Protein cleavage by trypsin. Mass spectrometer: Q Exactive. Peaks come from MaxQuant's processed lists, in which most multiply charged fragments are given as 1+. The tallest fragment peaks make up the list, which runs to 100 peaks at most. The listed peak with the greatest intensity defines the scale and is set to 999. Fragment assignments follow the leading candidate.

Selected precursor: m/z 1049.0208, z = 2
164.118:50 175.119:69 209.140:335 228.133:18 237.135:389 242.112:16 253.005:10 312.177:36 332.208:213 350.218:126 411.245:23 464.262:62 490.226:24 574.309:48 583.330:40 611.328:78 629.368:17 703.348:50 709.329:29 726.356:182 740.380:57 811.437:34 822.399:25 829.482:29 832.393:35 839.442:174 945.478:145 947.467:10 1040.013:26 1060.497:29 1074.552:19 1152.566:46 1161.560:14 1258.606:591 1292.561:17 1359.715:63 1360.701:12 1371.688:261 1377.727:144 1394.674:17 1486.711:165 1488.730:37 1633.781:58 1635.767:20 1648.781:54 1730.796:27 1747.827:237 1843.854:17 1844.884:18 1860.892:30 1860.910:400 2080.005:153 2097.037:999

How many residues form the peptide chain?
Peptide length = 17 residues.

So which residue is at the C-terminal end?
The residue is arginine (R).

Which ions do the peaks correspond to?
175.119 y1 | 312.177 y2 | 411.245 y3 | 574.309 y4 | 703.348 y5 | 832.393 y6 | 945.478 y7 | 1060.497 y8 | 1161.560 y9 | 1258.606 y10 | 1371.688 y11 | 1486.711 y12 | 1633.781 y13 | 1747.827 y14 | 1860.910 y15 | 237.135 b2 | 350.218 b3 | 464.262 b4 | 611.328 b5 | 726.356 b6 | 839.442 b7 | 1152.566 b10 | 1730.796 y14-NH3 | 332.208 b3-H2O | 709.329 b6-NH3 | 209.140 a2 | 583.330 a5 | 1040.013 precursor-H2O²⁺ | 2097.037 precursor | 228.133 int(IN) | 490.226 int(INFD)

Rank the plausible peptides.
HVINFDLPTDIEEYVHR (prob. 0.99)

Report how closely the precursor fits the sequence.
Calc. m/z 1049.0236, error -2.7 ppm.

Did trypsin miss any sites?
Missed cleavages: none.

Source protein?
RNA helicase (NEMVEDRAFT_v1g235676, A7SM49), residues 520 to 536.

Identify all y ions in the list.
y1, y2, y3, y4, y5, y6, y7, y8, y9, y10, y11, y12, y13, y14 and y15.